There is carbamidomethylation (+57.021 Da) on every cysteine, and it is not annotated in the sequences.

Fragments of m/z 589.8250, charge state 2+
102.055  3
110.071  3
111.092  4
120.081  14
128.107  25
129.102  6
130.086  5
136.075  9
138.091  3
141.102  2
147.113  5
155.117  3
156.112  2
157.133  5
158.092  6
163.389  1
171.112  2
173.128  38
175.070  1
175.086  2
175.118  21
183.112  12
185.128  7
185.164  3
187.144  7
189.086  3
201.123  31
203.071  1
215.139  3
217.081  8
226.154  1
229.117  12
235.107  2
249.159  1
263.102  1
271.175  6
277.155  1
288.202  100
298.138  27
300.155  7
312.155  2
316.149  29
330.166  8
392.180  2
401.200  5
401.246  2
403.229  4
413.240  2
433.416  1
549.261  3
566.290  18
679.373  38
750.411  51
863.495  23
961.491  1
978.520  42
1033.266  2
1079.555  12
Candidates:
- VTDLALYDLR, probability 0.99
Modified residues: none
Explained intensity: 82%
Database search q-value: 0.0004
Protein: Malate dehydrogenase (DASC09_047050, A0AAV5QS28)
Location: 43-52
Stretches of unproven order: V1-T2
Matched peaks:
102.055  3 <?>
110.071  3 <?>
111.092  4 <?>
120.081  14 <?>
128.107  25 <?>
129.102  6 <?>
130.086  5 <?>
136.075  9 <Y immonium>
138.091  3 <?>
141.102  2 <?>
147.113  5 <?>
155.117  3 <?>
156.112  2 <?>
157.133  5 <LA-CO internal>
158.092  6 <y1-NH3+>
163.389  1 <?>
171.112  2 <?>
173.128  38 <a2+>
175.070  1 <?>
175.086  2 <?>
175.118  21 <y1+>
183.112  12 <b2-H2O+>
185.128  7 <LA internal>
185.164  3 <?>
187.144  7 <?>
189.086  3 <TD-CO internal>
201.123  31 <b2+>
203.071  1 <?>
215.139  3 <?>
217.081  8 <TD internal>
226.154  1 <?>
229.117  12 <DL internal>
235.107  2 <?>
249.159  1 <LY-CO internal>
263.102  1 <?>
271.175  6 <y2-NH3+>
277.155  1 <LY internal>
288.202  100 <y2+>
298.138  27 <b3-H2O+>
300.155  7 <DLA internal>
312.155  2 <TDL-H2O internal>
316.149  29 <b3+>
330.166  8 <TDL internal>
392.180  2 <LYD internal>
401.200  5 <TDLA internal>
401.246  2 <?>
403.229  4 <y3+>
413.240  2 <DLAL internal>
433.416  1 <?>
549.261  3 <y4-NH3+>
566.290  18 <y4+>
679.373  38 <y5+>
750.411  51 <y6+>
863.495  23 <y7+>
961.491  1 <y8-NH3+>
978.520  42 <y8+>
1033.266  2 <?>
1079.555  12 <?>

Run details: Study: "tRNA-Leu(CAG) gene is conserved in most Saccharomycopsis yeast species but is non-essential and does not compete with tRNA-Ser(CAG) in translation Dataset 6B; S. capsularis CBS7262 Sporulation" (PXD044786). The sample originates from Saccharomycopsis capsularis. The sample: strain: CBS7262; material: cells; treatment: sporulation conditions; medium: YM agar; time: 24 days at 25°C. Cleavage enzyme: trypsin. Tandem mass spectra were obtained on Q Exactive. Multiply charged fragments may be listed at their singly charged m/z, since the data were charge-deconvoluted.